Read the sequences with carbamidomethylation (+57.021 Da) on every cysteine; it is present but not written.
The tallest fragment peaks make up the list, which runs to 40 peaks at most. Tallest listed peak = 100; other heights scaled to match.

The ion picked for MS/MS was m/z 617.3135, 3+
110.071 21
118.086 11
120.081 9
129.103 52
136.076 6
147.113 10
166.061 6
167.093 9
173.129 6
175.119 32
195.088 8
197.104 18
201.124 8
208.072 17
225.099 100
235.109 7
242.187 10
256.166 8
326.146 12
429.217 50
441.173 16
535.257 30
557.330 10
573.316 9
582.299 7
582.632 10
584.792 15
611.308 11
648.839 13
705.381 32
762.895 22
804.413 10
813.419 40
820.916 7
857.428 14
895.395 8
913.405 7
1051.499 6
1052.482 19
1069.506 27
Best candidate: SHTDIKVPDFSEYRR (almost certain)
Mods: none
Elemental formula: C81H124N24O26
Calculated mass: 1848.9119 Da
Mass error: +3.7 ppm
Bond coverage: 8 of 14
Observed mass: 1848.919 Da
Fragment ions:
110.071	H immonium
120.081	F immonium
136.076	Y immonium
175.119	y(1)
197.104	a(2)
225.099	b(2)
235.109	FS internal
242.187	IK internal
326.146	b(3)
429.217	y(6)(2+)
441.173	b(4)
535.257	y(8)(2+)
584.792	y(9)(2+)
611.308	prec-18(3+)
648.839	y(10)(2+)
705.381	y(11)(2+)
762.895	y(12)(2+)
804.413	y(13)-18(2+)
813.419	y(13)(2+)
857.428	y(6)
1051.499	y(8)-18
1052.482	y(8)-17
1069.506	y(8)

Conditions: The analysed material came from Homo sapiens. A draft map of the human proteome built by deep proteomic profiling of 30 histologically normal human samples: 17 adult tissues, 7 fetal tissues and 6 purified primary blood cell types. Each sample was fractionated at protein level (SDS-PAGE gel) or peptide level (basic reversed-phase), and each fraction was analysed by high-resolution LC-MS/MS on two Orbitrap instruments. Experimental condition: clinical group: histologically normal; time: adult; material: retina; extract: SDS-PAGE gel protein fractionation; method: gel fractionation, LTQ Orbitrap Elite; fraction: 19. These are HCD spectra.